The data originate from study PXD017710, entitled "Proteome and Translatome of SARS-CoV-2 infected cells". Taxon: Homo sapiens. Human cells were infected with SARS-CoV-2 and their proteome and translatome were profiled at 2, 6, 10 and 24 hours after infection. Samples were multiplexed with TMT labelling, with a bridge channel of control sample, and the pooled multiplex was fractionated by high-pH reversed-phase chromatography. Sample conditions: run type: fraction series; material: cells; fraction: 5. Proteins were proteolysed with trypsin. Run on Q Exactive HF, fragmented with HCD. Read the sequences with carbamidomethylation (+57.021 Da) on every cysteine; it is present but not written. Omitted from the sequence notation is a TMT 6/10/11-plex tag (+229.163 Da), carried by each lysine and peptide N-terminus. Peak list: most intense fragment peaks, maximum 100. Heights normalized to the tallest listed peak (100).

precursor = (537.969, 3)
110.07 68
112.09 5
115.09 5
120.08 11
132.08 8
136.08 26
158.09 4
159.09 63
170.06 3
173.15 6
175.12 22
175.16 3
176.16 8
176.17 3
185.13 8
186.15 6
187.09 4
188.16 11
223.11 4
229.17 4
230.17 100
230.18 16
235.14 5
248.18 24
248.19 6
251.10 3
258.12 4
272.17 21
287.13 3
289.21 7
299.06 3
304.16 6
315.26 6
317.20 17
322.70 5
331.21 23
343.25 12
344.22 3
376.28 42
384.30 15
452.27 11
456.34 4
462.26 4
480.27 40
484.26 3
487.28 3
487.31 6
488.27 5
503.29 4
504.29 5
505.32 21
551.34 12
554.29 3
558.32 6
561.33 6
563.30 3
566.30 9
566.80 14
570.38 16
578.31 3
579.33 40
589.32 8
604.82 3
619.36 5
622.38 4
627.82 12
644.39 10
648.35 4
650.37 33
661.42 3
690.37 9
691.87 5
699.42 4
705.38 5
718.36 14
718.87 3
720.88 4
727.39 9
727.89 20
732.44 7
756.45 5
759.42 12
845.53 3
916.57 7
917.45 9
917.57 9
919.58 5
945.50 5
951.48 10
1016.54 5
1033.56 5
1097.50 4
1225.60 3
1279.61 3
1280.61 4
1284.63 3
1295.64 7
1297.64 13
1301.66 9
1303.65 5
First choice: SYVAWDREK [0.99]
Chemical formula: C68[13C]8H116N16[15N]2O20
Monoisotopic mass: 1610.8822 Da
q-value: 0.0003
Source protein: DNA-dependent protein kinase catalytic subunit (PRKDC, P78527)
Location: 882-890
Taxon: Homo sapiens
Measured neutral mass: 1610.885 Da
Ion assignments: 230.17: cleaved tag, 159.09: immonium W, 376.28: y1, 480.27: b2, 579.33: b3, 650.37: b4, 136.08: immonium Y, 331.21: y3^2, 505.32: y2, 317.20: b1, 551.34: a3, 759.42: y4-NH3, 452.27: a2, 951.48: b6, 644.39: y3-NH3, 289.21: a1, 487.31: y2-H2O, 561.33: b3-H2O, 112.09: immonium R-NH3, 945.50: y5-NH3, 1016.54: y6-NH3, 1033.56: y6, 322.70: y3-NH3^2, 648.35: y8^2, 622.38: a4, 462.26: b2-H2O, 554.29: b7^2, 661.42: y3